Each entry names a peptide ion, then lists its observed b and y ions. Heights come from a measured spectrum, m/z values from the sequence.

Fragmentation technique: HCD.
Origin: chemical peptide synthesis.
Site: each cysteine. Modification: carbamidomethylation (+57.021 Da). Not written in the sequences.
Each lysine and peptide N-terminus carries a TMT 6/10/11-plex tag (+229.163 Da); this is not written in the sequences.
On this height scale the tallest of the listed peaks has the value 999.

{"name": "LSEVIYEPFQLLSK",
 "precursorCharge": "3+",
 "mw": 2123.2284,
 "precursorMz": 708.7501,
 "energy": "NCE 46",
 "mzs": [343.254, 376.276, 430.286, 463.308, 531.331, 559.329, 576.392, 658.397, 689.476, 771.481, 817.534, 934.545, 1061.656, 1063.587],
 "intensities": [170, 370, 140, 659, 160, 989, 450, 999, 210, 729, 60, 200, 20, 180],
 "ion": ["b1", "y1", "b2", "y2", "y7(2+)", "b3", "y3", "b4", "y4", "b5", "y5", "b6", "y7", "b7"]}

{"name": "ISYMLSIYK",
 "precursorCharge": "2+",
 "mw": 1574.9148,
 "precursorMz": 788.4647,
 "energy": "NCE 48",
 "mzs": [343.254, 376.276, 430.286, 539.339, 593.350, 652.423, 724.390, 739.455, 837.474, 852.539, 924.506],
 "intensities": [889, 609, 999, 350, 719, 50, 470, 120, 150, 50, 90],
 "ion": ["b1", "y1", "b2", "y2", "b3", "y3", "b4", "y4", "b5", "y5", "b6"]}

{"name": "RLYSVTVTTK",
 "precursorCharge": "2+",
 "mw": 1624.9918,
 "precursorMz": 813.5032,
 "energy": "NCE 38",
 "mzs": [376.276, 386.271, 477.323, 499.355, 575.345, 578.371, 677.440, 749.451, 778.487, 848.519, 877.556, 949.567, 964.588, 1048.635, 1127.651, 1149.683, 1240.735, 1250.731],
 "intensities": [999, 719, 460, 90, 40, 569, 210, 120, 400, 90, 160, 100, 260, 110, 140, 70, 260, 100],
 "ion": ["y1", "b1", "y2", "b2", "b8(2+)", "y3", "y4", "b4", "y5", "b5", "y6", "b6", "y7", "b7", "y8", "b8", "y9", "b9"]}

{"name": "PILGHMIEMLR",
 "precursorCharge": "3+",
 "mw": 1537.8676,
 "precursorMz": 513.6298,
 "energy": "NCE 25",
 "mzs": [175.119, 374.239, 419.243, 439.760, 465.238, 493.749, 496.302, 548.286, 553.391, 560.823, 610.413, 626.343, 661.370, 747.471, 792.411],
 "intensities": [91, 999, 91, 545, 136, 91, 182, 318, 45, 182, 363, 91, 590, 91, 409],
 "ion": ["y1", "b5(2+)", "y3", "b6(2+)", "y7(2+)", "y8(2+)", "b7(2+)", "y4", "b3", "b8(2+)", "b4", "b9(2+)", "y5", "b5", "y6"]}

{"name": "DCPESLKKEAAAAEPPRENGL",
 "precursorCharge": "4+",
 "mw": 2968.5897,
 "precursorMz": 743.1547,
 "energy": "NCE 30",
 "mzs": [132.102, 189.123, 345.197, 391.711, 505.228, 549.323, 588.310, 592.337, 616.016, 639.695, 644.852, 663.375, 680.393, 685.363, 687.054, 730.068, 731.323, 747.099, 762.419, 782.416, 794.770, 818.355, 822.464, 841.457, 875.807, 911.458, 982.495, 1030.077, 1053.532, 1094.598, 1124.569, 1195.607],
 "intensities": [30, 40, 240, 80, 100, 60, 20, 280, 180, 220, 50, 330, 30, 50, 260, 999, 60, 130, 60, 509, 20, 20, 90, 80, 90, 30, 80, 20, 50, 40, 40, 60],
 "ion": ["y1", "y2", "b1", "y7(2+)", "b2", "b8(3+)", "y5", "b9(3+)", "b10(3+)", "b11(3+)", "b7(2+)", "b12(3+)", "y15(3+)", "y6", "b13(3+)", "b14(3+)", "b4", "y17(3+)", "b15(3+)", "y7", "b16(3+)", "b5", "y19(3+)", "y14(2+)", "y20(3+)", "y8", "y9", "b13(2+)", "y10", "b14(2+)", "y11", "y12"]}

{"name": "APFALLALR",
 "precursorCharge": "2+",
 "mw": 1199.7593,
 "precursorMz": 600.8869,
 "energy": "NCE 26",
 "mzs": [175.119, 301.207, 450.787, 616.366, 656.445, 729.450, 842.534, 900.567, 913.571, 1026.655],
 "intensities": [357, 999, 71, 36, 36, 143, 107, 963, 178, 178],
 "ion": ["y1", "b1", "y8(2+)", "b4", "y6", "b5", "b6", "y8", "b7", "b8"]}

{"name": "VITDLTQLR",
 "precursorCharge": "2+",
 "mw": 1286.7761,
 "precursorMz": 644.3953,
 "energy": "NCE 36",
 "mzs": [175.119, 288.203, 329.239, 416.262, 442.323, 517.309, 543.370, 630.393, 658.397, 745.420, 771.481, 846.468, 872.529, 959.552, 1000.588],
 "intensities": [932, 67, 451, 58, 163, 77, 86, 999, 960, 106, 403, 346, 336, 836, 259],
 "ion": ["y1", "y2", "b1", "y3", "b2", "y4", "b3", "y5", "b4", "y6", "b5", "y7", "b6", "y8", "b7"]}

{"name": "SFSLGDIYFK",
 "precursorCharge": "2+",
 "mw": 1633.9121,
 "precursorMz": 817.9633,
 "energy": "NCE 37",
 "mzs": [317.202, 376.276, 464.271, 523.344, 551.303, 664.387, 686.407, 721.408, 799.492, 836.435, 914.518, 949.519, 971.540, 1084.624, 1112.583, 1171.656, 1259.651, 1318.724],
 "intensities": [300, 400, 190, 350, 340, 180, 360, 90, 450, 999, 80, 320, 300, 150, 230, 140, 90, 100],
 "ion": ["b1", "y1", "b2", "y2", "b3", "b4", "y3", "b5", "y4", "b6", "y5", "b7", "y6", "y7", "b8", "y8", "b9", "y9"]}

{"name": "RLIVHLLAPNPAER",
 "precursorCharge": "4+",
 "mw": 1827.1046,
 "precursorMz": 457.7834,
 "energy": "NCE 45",
 "mzs": [175.119, 193.639, 236.629, 250.181, 283.527, 304.162, 306.723, 356.258, 375.199, 386.271, 424.787, 472.251, 481.329, 499.355, 537.871, 586.294, 612.439, 683.347, 711.508, 754.384, 848.567],
 "intensities": [340, 30, 60, 40, 20, 60, 80, 140, 120, 70, 999, 430, 210, 40, 40, 70, 120, 90, 290, 20, 110],
 "ion": ["y1", "b1(2+)", "y4(2+)", "b2(2+)", "b5(3+)", "y2", "b3(2+)", "b4(2+)", "y3", "b1", "b5(2+)", "y4", "b6(2+)", "b2", "b7(2+)", "y5", "b3", "y6", "b4", "y7", "b5"]}

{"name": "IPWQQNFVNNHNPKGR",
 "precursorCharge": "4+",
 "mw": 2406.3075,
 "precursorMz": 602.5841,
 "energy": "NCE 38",
 "mzs": [175.119, 232.140, 313.189, 343.254, 343.729, 400.751, 422.241, 440.307, 469.280, 471.263, 526.302, 583.323, 626.386, 632.857, 686.451, 706.391, 754.445, 763.413, 800.494, 827.442, 882.503, 937.553, 996.546, 1051.596, 1165.639],
 "intensities": [60, 30, 10, 999, 60, 40, 20, 110, 110, 20, 70, 350, 330, 300, 90, 180, 140, 220, 50, 100, 20, 20, 20, 10, 20],
 "ion": ["y1", "y2", "y6(3+)", "b1", "y4(2+)", "y5(2+)", "y9(3+)", "b2", "y6(2+)", "y10(3+)", "y7(2+)", "y8(2+)", "b3", "y9(2+)", "y4", "y10(2+)", "b4", "y11(2+)", "y5", "y12(2+)", "b5", "y6", "b6", "y7", "y8"]}